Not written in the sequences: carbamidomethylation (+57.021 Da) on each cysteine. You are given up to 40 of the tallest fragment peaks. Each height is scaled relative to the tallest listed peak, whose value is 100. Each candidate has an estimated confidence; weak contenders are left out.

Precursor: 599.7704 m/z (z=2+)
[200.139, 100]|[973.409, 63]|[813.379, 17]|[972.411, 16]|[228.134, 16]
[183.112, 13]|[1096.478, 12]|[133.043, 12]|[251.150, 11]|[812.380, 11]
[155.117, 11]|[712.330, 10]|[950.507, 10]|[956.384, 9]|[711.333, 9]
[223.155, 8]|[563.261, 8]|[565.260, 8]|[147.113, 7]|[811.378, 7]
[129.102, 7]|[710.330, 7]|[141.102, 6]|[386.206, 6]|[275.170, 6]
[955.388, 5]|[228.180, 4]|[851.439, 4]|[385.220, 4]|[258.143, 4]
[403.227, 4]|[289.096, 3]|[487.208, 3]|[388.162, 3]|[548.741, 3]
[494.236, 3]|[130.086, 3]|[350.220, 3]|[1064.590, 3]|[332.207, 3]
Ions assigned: 147.113 (y_1 +K), 275.170 (y_2 +Q), 403.227 (y_3 +Q), 563.261 (y_4 +C), 710.330 (y_5 +F), 811.378 (y_6 +T), 228.134 (b_2 +NI), 388.162 (b_3 +C), 129.102 (y_1-H2O), 130.086 (y_1-NH3), 258.143 (y_2-NH3), 385.220 (y_3-H2O), 386.206 (y_3-NH3), 200.139 (a_2), 133.043 (imm C(cam))
Rank 1: NICTFCQQK
Confidence: 0.99
Mods: only the fixed ones | Formula: C49H79N15O16S2 | Precursor error: -0.7 ppm | Intensity explained: 44% | Cleavages seen: 7 of 8 | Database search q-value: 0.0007 | Taxon: Equus caballus | Precursor neutral mass: 1197.526 Da

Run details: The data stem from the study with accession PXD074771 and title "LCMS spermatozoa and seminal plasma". The sample is from Equus caballus. Ejaculates separated into seminal plasma and sperm pellet; proteins digested and analysed by Vanquish nanoLC with Orbitrap Exploris 240 in DDA mode; Sequest HT search against horse UniProt proteome, 1% FDR. The sample: material: seminal plasma. Protease: trypsin. Fragmentation = HCD.